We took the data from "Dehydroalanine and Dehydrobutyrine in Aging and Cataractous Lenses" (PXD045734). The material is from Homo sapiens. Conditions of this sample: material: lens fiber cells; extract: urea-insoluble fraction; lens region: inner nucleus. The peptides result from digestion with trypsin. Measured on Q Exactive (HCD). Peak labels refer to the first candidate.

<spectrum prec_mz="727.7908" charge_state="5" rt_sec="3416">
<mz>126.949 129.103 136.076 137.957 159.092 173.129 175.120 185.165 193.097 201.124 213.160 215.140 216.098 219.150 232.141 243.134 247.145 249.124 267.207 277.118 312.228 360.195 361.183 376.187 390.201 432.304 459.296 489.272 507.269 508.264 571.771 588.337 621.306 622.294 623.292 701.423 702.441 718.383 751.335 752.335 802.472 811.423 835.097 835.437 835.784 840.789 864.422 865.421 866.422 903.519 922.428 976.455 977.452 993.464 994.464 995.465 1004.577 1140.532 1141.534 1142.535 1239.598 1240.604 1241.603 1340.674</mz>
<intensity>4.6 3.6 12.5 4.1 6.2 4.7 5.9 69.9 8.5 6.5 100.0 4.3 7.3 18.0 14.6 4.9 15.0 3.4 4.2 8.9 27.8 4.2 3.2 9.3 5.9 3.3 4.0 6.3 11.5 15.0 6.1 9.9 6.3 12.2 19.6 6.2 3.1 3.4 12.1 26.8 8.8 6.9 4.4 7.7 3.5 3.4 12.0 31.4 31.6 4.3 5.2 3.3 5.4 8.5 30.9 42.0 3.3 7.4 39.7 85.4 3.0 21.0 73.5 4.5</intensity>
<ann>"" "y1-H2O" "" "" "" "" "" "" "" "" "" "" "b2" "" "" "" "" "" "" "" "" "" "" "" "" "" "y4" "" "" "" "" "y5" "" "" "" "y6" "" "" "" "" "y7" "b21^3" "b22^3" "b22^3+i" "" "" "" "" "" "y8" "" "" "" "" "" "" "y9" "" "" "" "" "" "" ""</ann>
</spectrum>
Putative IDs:
1. SQLEEGREVLSHLQAQRVELQ[Deamidated]AQTTTLEQAIK (0.10)
2. SQLEEGREVLSHLQAQRVELQAQ[Deamidated]TTTLEQAIK (0.10)
3. SQLEEGREVLSHLQ[Deamidated]AQRVELQAQTTTLEQAIK (0.05)
4. SQLEEGREVLSHLQAQ[Deamidated]RVELQAQTTTLEQAIK (0.05)
5. another sequence or form (0.70)